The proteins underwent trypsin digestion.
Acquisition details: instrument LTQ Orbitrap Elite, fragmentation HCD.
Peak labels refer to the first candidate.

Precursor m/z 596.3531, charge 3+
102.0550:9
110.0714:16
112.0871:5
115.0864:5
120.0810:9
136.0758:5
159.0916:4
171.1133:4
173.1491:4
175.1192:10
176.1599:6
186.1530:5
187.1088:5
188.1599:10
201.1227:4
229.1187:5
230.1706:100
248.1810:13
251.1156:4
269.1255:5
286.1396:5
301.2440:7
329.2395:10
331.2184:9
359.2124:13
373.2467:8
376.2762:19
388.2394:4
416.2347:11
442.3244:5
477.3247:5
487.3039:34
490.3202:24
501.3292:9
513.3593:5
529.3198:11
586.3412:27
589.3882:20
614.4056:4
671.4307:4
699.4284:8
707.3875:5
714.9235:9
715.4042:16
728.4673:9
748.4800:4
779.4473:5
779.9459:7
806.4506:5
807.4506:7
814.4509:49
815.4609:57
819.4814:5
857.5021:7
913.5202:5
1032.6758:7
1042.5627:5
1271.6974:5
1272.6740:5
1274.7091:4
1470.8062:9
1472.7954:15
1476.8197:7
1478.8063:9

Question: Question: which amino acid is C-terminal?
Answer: Residue: lysine (K).

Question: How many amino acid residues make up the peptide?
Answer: Residues: 12.

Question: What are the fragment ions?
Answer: 376.2762 = y1 +K(+229.16) | 490.3202 = y2 +N | 589.3882 = y3 +V | 373.2467 = y4++ +R | 487.3039 = y6++ +VE | 714.9235 = y11++ | 359.2124 = b1 +(+229.16)-E | 416.2347 = b2 +G | 529.3198 = b3 +L | 586.3412 = b4 +G | 699.4284 = b5 +L | 814.4509 = b6 +D | 913.5202 = b7 +V | 1042.5627 = b8 +E | 728.4673 = y4-NH3 | 857.5021 = y5-NH3 | 331.2184 = a1 | 388.2394 = a2 | 501.3292 = a3 | 671.4307 = a5 | 286.1396 = internal GLD | 102.0550 = Imm-E | 112.0871 = Imm-R-NH3 | 230.1706 = intact tag

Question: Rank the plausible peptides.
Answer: (+229.16)-EGLGLDVERVNK(+229.16)
Confidence: 0.99

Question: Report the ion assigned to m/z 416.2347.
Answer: The peak at m/z 416.2347 comes from b2, that is, the first 2 residues (EG), charge 1+.

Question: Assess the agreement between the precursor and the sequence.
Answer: Theoretical m/z 596.3524; mass error +1.1 ppm.

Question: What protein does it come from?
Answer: NF-kappa-B-repressing factor (Nkrf, Q8BY02), residues 589 to 600.